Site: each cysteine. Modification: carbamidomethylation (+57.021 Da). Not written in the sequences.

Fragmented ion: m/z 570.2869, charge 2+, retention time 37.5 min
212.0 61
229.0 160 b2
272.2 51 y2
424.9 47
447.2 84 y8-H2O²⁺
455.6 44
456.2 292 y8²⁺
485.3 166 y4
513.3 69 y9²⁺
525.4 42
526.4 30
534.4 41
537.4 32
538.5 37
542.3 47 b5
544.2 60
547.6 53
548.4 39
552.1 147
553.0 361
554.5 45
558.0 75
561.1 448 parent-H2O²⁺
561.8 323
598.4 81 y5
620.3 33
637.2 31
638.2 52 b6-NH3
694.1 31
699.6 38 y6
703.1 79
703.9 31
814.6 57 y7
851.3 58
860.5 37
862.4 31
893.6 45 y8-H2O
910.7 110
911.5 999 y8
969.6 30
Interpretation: NNPDTLNVSR(+10.01)
Estimated probability: 0.99
Modifications: a heavy SILAC label on R10
Monoisotopic mass: 1138.5606 Da
Precursor error: -1.2 ppm
Matched intensity: 58%
Cleavages seen: 7 of 9
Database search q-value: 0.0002
Protein match: Signal recognition particle protein (ffh, A0A0H3K7R7)
Measured neutral mass: 1138.559 Da

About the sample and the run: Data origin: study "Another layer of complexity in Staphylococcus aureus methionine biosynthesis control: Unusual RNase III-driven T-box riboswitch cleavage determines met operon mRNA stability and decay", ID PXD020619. Sample: Staphylococcus aureus subsp. aureus str. Newman. Digestion was done with trypsin. Fragmentation method: CID. Expect fragment mass errors of up to 0.5 m/z.